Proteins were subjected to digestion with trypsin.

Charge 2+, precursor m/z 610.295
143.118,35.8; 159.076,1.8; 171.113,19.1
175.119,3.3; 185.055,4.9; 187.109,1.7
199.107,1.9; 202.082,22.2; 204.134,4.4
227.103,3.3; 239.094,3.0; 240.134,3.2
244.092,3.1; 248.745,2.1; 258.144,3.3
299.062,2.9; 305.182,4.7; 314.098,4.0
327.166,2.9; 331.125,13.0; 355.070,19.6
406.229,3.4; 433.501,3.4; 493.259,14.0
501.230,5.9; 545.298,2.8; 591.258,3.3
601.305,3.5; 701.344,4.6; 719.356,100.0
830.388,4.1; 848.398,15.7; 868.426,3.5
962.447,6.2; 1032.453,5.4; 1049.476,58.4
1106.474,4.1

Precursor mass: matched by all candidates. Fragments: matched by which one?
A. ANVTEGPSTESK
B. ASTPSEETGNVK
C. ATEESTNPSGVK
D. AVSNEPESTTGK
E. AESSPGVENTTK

Answer: D

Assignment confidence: firm
Explained peaks:
204.13 → y2
305.18 → y3
406.23 → y4
493.26 → y5
719.36 → y7
848.40 → y8
962.45 → y9
1049.48 → y10
171.11 → b2
258.14 → b3
501.23 → b5
187.11 → y2-NH3
701.34 → y7-H2O
830.39 → y8-H2O
1032.45 → y10-NH3
240.13 → b3-H2O
143.12 → a2
159.08 → internal TG
199.11 → internal EP-CO
202.08 → internal SN
227.10 → internal EP
244.09 → internal NE
331.13 → internal SNE